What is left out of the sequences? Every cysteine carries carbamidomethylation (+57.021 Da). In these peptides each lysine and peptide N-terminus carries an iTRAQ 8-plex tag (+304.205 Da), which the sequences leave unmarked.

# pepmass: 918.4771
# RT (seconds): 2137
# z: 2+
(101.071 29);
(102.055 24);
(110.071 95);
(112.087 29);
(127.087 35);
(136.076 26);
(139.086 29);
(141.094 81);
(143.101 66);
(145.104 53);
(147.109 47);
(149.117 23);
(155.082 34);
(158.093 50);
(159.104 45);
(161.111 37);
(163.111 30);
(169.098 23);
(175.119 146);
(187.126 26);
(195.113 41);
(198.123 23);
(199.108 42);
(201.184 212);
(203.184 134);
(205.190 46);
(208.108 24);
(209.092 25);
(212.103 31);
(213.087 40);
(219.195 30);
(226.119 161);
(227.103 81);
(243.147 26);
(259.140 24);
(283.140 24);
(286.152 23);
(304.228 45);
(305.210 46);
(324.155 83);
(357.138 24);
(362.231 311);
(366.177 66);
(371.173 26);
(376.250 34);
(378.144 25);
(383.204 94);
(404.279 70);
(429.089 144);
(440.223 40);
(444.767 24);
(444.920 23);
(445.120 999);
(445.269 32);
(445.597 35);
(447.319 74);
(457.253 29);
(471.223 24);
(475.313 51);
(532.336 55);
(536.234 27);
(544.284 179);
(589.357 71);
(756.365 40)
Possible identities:
- GLGGPAPPEPDSGPQR, probability 0.99
Modified residues: only the fixed ones
Theoretical neutral mass: 1834.9480 Da
Mass error: -4.6 ppm
Cleavages seen: 8 of 15
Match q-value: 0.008
Protein: Metal transporter CNNM2 (Cnnm2, Q5U2P1)
Residues: 134-149
Precursor neutral mass: 1834.940 Da
Annotated peaks:
b1 362.231
y5 544.284
int(GPA) 226.119
y1 175.119
y3-NH3 383.204
int(PPE) 324.155
a2 447.319
b4 589.357
b3 532.336
b2 475.313
y1-NH3 158.093
cleaved tag 305.210
y4-NH3 440.223
y7 756.365
int(GGP) 212.103
y4 457.253
immonium R-NH3 112.087
immonium Q 101.071
int(PPEPD) 536.234
immonium E 102.055
int(GPQ) 283.140
int(PDSG) 357.138
y2-NH3 286.152

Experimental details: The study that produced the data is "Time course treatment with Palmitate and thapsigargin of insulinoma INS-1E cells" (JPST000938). The biological material was derived from Rattus rattus. Sample conditions: material: INS-1E insulinoma cells; strain: INS-1E. Proteins were digested with trypsin. MS2 spectra: HCD, acquired on LTQ Orbitrap Velos.